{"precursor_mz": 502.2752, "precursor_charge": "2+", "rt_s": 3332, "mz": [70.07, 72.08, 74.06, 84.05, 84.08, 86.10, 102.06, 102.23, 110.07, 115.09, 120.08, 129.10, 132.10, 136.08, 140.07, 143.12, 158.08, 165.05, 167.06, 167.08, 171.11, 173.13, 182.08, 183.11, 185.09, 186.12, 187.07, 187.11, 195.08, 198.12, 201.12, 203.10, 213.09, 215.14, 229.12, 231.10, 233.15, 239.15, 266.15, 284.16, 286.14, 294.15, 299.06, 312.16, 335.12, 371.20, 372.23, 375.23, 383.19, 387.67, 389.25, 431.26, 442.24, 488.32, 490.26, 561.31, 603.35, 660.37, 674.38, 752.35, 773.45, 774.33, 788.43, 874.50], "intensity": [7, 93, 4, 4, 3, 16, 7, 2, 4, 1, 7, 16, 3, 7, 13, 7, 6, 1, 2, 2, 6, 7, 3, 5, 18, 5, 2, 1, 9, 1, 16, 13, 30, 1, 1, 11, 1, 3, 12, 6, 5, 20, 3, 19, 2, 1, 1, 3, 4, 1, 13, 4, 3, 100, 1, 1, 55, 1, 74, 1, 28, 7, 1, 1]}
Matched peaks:
| m/z | ion |
|---|---|
| 72.08 | Imm-V |
| 74.06 | Imm-T |
| 84.05 | Imm-E-H2O |
| 86.10 | Imm-L/I |
| 102.06 | a1 |
| 132.10 | y1 |
| 143.12 | internal-VA-CO |
| 171.11 | internal-VA |
| 173.13 | internal-TV-CO |
| 183.11 | internal-TV-H2O |
| 187.07 | internal-AD |
| 201.12 | internal-TV |
| 203.10 | a2 |
| 213.09 | b2-H2O |
| 215.14 | y2-H2O |
| 231.10 | b2 |
| 233.15 | y2 |
| 286.14 | internal-VAD |
| 312.16 | b3-H2O |
| 372.23 | y3-NH3 |
| 383.19 | b4-H2O |
| 389.25 | y3 |
| 442.24 | internal-ADVR |
| 488.32 | y4 |
| 603.35 | y5 |
| 674.38 | y6 |
| 773.45 | y7 |
| 874.50 | y8 |
Interpretation: ETVADVRTL
Confidence in the match: 99%
Modified residues: none
Monoisotopic mass: 1002.5346 Da
Error: +1.3 ppm
Bonds covered: 8 of 8
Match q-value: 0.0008
Protein: DNA mismatch repair protein Mlh1 (MLH1, P40692)
Taxon: Homo sapiens
Order not shown by the fragments: none

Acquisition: Material from Homo sapiens was analysed. Protease: none. Instrument | orbitrap.